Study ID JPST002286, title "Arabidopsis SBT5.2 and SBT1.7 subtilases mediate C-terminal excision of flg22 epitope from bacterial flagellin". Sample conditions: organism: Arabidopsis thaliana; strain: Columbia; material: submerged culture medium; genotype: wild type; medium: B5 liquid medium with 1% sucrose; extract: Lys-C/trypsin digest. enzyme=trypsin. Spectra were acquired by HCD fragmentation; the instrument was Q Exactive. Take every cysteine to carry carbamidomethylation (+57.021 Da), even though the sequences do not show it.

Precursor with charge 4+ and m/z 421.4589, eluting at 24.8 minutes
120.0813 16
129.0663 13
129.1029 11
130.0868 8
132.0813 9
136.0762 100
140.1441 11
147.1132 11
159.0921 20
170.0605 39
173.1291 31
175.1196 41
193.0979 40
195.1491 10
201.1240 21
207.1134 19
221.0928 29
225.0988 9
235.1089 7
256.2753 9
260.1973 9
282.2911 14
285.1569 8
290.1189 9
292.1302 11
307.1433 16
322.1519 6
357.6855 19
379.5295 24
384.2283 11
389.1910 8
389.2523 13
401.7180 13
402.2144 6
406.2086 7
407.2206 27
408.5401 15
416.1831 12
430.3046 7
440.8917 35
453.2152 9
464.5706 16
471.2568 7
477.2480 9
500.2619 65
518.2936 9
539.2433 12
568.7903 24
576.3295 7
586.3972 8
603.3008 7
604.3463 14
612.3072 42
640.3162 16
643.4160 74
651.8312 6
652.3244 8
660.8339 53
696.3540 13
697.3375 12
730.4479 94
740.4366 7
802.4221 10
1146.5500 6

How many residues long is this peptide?
The peptide has 16 residues.

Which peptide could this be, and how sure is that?
AGYAPSHWVGPGRGDR (0.99)

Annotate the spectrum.
136.0762	Imm-Y
500.2619	y9++
660.8339	y12++
612.3072	y11++
175.1196	y1
193.0979	GY-CO internal
440.8917	y12+++
221.0928	GY internal
407.2206	y8++
379.5295	y10+++
568.7903	y10++
159.0921	Imm-W
207.1134	YA-CO internal
357.6855	y7++
640.3162	y6-NH3
464.5706	y13+++
408.5401	y11+++
129.0663	b2
696.3540	y13++
697.3375	b14++
292.1302	b3
225.0988	SH internal
652.3244	y12-NH3++
235.1089	YA internal
603.3008	y11-H2O++
322.1519	PSH internal
651.8312	y12-H2O++

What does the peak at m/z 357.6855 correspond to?
The signal at m/z 357.6855 corresponds to y7++, namely the last 7 residues (GPGRGDR), charge 2+.

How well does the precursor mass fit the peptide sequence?
Computed m/z 421.4591, giving -0.5 ppm error.

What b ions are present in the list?
b2, b3 and b14.

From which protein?
At2g15220/F15A23.4 (At2g15220, Q9SKL6, Arabidopsis thaliana), residues 150 to 165; it is shared, with other genes numbering 1.